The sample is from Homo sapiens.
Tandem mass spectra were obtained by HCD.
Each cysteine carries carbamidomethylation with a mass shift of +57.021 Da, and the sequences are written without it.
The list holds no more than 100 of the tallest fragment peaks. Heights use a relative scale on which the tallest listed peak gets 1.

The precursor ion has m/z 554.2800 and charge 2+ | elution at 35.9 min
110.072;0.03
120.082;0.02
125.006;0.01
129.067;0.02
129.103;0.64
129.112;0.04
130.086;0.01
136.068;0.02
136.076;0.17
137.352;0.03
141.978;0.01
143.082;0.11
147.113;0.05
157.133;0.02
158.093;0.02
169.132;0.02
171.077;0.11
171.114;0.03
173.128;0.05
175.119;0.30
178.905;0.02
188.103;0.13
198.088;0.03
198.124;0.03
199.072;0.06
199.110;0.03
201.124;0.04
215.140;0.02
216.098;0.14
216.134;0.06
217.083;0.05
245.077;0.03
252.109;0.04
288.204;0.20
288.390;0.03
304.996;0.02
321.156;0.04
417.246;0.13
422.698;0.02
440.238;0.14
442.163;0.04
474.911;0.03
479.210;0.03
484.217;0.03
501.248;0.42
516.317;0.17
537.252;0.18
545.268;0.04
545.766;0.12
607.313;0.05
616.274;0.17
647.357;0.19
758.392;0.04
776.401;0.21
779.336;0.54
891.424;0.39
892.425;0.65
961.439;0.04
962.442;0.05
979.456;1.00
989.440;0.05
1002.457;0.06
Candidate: KSIYDYYR (confident, 99%)
Elemental formula: C52H74N12O15 | Precursor mass error: +5.2 ppm | Share of listed intensity explained: 52% | Cleavages seen: 6 of 7 | Species: Homo sapiens | Measured neutral mass: 1106.545 Da
What each peak is:
- y1, 175.119
- y3, 501.248
- y4, 616.274
- y5, 779.336
- y6, 892.425
- y7, 979.456
- b2, 216.134
- b5, 607.313
- y1-17, 158.093
- y2-17, 321.156
- y3-17, 484.217
- y7-18, 961.439
- y7-17, 962.442
- b2-18, 198.124
- b2-17, 199.110
- p-18^2, 545.268
- p-17^2, 545.766
- internal SI-28, 173.128
- internal SI, 201.124
- internal YDY, 442.163
- Imm-Y, 136.076